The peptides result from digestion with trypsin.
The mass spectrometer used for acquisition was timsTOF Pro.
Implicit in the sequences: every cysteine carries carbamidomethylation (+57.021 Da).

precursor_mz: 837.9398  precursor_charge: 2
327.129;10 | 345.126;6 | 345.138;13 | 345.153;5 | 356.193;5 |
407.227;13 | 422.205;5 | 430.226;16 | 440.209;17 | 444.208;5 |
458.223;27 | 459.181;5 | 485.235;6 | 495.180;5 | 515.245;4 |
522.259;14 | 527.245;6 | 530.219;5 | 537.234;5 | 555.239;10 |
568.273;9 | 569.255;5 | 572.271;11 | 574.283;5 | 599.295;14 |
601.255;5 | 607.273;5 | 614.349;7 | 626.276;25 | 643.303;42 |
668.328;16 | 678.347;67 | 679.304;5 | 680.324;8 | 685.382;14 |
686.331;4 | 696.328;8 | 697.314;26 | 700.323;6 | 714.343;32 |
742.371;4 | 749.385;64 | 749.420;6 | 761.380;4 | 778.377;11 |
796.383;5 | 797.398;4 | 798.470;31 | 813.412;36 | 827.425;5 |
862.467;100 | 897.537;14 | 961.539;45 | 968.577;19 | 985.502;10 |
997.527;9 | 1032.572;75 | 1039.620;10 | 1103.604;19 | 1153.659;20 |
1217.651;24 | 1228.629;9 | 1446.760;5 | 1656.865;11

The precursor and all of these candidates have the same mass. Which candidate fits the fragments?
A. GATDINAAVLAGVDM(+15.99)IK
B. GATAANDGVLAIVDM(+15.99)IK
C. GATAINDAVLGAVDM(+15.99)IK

Answer A: GATDINAAVLAGVDM(+15.99)IK.

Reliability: 99%
What each peak is: 327.13 b4-18; 345.14 b4; 356.19 int NAAV; 407.23 y3; 430.23 a5; 440.21 b5-18; 444.21 int TDIN; 458.22 b5; 522.26 y4; 555.24 b6-17; 572.27 b6; 614.35 y6-64; 626.28 b7-17; 643.30 b7; 678.35 y6; 685.38 y7-64; 696.33 b8-18; 697.31 b8-17; 714.34 b8; 749.39 y7; 796.38 b9-17; 798.47 y8-64; 813.41 b9; 862.47 y8; 897.54 y9-64; 961.54 y9; 968.58 y10-64; 997.53 b11; 1032.57 y10; 1103.60 y11; 1153.66 y12-64; 1217.65 y12